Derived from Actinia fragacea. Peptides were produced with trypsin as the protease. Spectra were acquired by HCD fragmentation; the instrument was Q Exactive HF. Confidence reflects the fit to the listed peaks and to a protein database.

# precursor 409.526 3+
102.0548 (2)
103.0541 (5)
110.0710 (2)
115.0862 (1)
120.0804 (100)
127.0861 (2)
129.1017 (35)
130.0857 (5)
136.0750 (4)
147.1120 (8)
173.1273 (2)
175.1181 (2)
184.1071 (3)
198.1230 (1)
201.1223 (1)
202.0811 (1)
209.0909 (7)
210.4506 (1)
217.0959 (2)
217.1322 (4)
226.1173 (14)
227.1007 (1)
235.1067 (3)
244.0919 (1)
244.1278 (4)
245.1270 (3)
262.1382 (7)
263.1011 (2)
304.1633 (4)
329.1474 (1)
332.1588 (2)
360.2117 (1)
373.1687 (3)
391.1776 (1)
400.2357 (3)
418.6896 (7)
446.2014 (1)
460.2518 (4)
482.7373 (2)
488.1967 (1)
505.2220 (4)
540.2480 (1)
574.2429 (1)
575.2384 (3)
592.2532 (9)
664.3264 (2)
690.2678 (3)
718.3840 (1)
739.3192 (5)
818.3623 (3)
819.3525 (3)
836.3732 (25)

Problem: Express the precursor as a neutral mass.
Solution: The neutral mass is 1225.556 Da, from (m/z − 1.00728) × 3.

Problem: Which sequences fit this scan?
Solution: FDKPFSNEDK
Match confidence: high, 99%

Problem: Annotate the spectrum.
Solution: imm. F = 120.08, y1-H2O = 129.10, y7 = 836.37, y5 = 592.25, y1 = 147.11, y2 = 262.14, y7^2 = 418.69, y6 = 739.32, y1-NH3 = 130.09, y2-H2O = 244.13, int(PF-CO) = 217.13, y4 = 505.22, int(KPFS) = 460.25, y3-H2O = 373.17, y7-H2O = 818.36, int(PFSNED) = 690.27, a2 = 235.11, int(PF) = 245.13, int(PFSNE) = 575.24, imm. E = 102.05, y8^2 = 482.74, b2 = 263.10, int(PFS) = 332.16, y9^2 = 540.25, y3 = 391.18, int(SN) = 202.08, y5-H2O = 574.24, y4-NH3 = 488.20, int(NE) = 244.09, int(PFSN) = 446.20

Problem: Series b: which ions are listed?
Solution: b2.

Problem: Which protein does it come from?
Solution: Calreticulin (LOC116307343, A0A6P8J0L6, Actinia tenebrosa), residues 79 to 88.

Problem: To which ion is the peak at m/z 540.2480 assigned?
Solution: m/z 540.2480 is labelled y9^2, which refers to the last 9 residues (DKPFSNEDK), charge 2+.